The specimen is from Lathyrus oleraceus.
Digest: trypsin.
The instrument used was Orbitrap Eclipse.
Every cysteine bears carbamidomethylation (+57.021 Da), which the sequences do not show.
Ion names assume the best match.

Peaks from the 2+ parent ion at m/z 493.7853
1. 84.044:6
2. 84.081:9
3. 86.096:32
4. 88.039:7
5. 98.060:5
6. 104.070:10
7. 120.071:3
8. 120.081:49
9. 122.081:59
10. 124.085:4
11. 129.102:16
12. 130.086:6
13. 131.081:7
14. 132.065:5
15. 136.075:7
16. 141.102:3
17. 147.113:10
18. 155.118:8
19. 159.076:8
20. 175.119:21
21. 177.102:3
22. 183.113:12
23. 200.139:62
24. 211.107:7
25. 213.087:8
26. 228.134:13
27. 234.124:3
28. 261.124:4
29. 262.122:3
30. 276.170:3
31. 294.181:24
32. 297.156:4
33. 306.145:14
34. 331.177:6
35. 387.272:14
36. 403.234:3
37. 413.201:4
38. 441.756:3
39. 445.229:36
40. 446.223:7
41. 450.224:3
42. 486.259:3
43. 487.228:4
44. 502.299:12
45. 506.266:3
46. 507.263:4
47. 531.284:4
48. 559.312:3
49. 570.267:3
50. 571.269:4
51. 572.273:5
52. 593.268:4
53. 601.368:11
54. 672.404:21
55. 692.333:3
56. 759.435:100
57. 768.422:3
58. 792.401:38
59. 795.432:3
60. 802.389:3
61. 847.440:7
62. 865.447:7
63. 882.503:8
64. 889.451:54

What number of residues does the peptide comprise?
Peptide length = 9 residues.

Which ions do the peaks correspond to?
ion	m/z
y1	175.119
y3	387.272
y4	502.299
y5	601.368
y6	672.404
y7	759.435
b2	228.134
b2-NH3	211.107
b3-H2O	297.156
b8-NH3	795.432
a2	200.139
immonium L/I	86.096
immonium D	88.039

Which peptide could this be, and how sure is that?
NLSAVDLVR (confident)